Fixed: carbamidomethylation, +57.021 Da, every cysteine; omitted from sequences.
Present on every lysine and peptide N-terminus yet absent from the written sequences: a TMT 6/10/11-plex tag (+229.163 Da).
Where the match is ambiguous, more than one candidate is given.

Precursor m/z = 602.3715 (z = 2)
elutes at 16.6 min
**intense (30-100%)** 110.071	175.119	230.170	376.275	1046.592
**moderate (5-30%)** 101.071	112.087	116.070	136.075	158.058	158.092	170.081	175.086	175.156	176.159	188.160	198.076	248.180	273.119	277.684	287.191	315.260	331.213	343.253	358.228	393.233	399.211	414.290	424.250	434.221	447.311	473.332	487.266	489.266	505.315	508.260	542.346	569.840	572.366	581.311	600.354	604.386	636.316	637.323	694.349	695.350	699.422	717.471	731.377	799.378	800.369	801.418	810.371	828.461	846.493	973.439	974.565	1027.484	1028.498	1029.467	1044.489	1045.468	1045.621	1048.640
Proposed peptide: GAEIVEK (fairly confident)
Modifications: only the fixed ones
Theoretical neutral mass: 1202.7276 Da
Explained intensity: 25%
Cleavages seen: 6 of 6
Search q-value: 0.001
From protein: LPS responsive beige-like anchor protein (LRBA, A0A8V0XM98)
Location: 1027-1033
Observed mass: 1202.728 Da
Labelled peaks:
tag ion: 230.17
y1: 376.28
b3: 487.27
b5: 699.42
b4: 600.35
b6: 828.46
y3: 604.39
b1: 287.19
y4: 717.47
b2: 358.23
y2: 505.32

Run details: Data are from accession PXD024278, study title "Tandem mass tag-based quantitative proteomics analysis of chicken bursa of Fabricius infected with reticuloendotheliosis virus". The sample material stems from Gallus gallus. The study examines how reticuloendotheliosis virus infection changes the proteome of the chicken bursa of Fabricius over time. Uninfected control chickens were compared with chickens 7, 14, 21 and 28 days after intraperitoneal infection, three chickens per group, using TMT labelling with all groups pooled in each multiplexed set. The sample: strain: specific-pathogen-free chicken; material: bursa of Fabricius; fraction: 5. The digestion used trypsin. Which instrument and fragmentation? Q Exactive Plus and HCD.